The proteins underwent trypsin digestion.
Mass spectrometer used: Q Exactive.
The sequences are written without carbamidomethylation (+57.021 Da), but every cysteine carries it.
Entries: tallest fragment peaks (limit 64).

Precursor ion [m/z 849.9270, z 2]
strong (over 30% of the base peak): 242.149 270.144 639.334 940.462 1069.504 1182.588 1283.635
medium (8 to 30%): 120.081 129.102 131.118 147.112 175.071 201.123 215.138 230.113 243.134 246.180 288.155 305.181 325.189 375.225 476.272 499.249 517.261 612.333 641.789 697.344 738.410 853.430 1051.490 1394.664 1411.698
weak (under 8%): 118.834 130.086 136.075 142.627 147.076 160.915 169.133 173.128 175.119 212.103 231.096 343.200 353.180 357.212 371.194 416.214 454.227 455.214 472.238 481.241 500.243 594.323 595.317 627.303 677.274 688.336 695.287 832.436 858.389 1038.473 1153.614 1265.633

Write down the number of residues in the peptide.
A total of 15 residues.

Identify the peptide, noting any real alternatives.
1. SSLQTLESDVYTEVK [0.99]

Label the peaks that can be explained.
147.112 (y1), 246.180 (y2), 375.225 (y3), 476.272 (y4), 639.334 (y5), 738.410 (y6), 853.430 (y7), 940.462 (y8), 1069.504 (y9), 1182.588 (y10), 1283.635 (y11), 1411.698 (y12), 175.071 (b2), 288.155 (b3), 416.214 (b4), 517.261 (b5), 129.102 (y1-H2O), 130.086 (y1-NH3), 357.212 (y3-H2O), 1051.490 (y9-H2O), 1265.633 (y11-H2O), 1394.664 (y12-NH3), 697.344 (y12-H2O²⁺), 270.144 (b3-H2O), 499.249 (b5-H2O), 612.333 (b6-H2O), 147.076 (a2), 173.128 (int SL-CO), 201.123 (int SL), 212.103 (int QT-H2O), 215.138 (int TL), 230.113 (int QT), 231.096 (int TE), 242.149 (int LQ), 243.134 (int LE), 325.189 (int LQT-H2O), 343.200 (int LQT), 472.238 (int QTLE), 136.075 (immonium Y)

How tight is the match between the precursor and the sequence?
The theoretical value, m/z 849.9253, yields a relative error of +2.1 ppm.

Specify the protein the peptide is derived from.
Cytoskeleton associated protein 4 (A0A8C0M8J0), residues 311 to 325 (not unique: other genes encoding it, 3).

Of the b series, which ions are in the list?
b2, b3, b4 and b5.

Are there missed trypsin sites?
It has none.